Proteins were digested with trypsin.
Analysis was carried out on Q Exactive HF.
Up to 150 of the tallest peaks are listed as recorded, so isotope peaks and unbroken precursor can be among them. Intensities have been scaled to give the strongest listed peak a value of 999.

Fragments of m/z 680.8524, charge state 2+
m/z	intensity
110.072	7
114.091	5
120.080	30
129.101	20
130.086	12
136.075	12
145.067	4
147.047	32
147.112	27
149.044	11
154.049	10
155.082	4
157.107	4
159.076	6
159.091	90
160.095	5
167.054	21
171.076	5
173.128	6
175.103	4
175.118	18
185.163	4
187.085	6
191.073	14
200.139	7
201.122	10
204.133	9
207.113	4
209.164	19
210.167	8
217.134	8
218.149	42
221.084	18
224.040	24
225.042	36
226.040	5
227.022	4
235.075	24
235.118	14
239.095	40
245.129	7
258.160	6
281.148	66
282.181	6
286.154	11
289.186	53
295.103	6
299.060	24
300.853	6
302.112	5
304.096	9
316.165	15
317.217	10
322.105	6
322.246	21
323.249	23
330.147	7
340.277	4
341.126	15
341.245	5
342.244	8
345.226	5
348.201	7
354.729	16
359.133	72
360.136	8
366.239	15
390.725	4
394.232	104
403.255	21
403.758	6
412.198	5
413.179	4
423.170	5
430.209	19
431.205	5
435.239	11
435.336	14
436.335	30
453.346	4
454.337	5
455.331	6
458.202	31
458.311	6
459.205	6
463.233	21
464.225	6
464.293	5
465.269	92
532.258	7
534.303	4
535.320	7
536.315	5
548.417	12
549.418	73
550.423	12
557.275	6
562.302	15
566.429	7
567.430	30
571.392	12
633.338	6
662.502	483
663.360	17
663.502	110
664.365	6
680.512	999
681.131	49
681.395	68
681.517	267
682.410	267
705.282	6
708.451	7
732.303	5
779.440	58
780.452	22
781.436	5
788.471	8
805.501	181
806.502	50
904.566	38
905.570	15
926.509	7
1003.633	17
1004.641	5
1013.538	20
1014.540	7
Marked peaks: y1 = 147.112, y2 = 218.149, y3 = 317.217, y5 = 535.320, y7 = 779.440, y8 = 926.509, y9 = 1013.538, b2 = 201.122, y1-H2O = 129.101, y1-NH3 = 130.086, y2-H2O = 200.139, b3-H2O = 330.147, a2 = 173.128, imm. F = 120.080, y9 13C = 1014.540
Proposed peptide: ISM(+15.99)SFPFAFVAK [0.90]
Modifications: oxidation on M3; Chemical formula: C66H97N13O16S; Monoisotopic mass: 1359.6897 Da; Explained intensity: 6%; Backbone bonds with an ion: 8 of 11; Neutral mass: 1359.690 Da; Residues whose order the peaks leave open: I1-S2, P6-F7, A8-F9
Looks chimeric with: GDWVVPHLLGLR, charge 2, m/z 681.39; its peaks: y1 = 175.118, b3 = 359.133, b4 = 458.202, y5 = 571.392, y6 = 708.451, y7 = 805.501, y8 = 904.566, y9 = 1003.633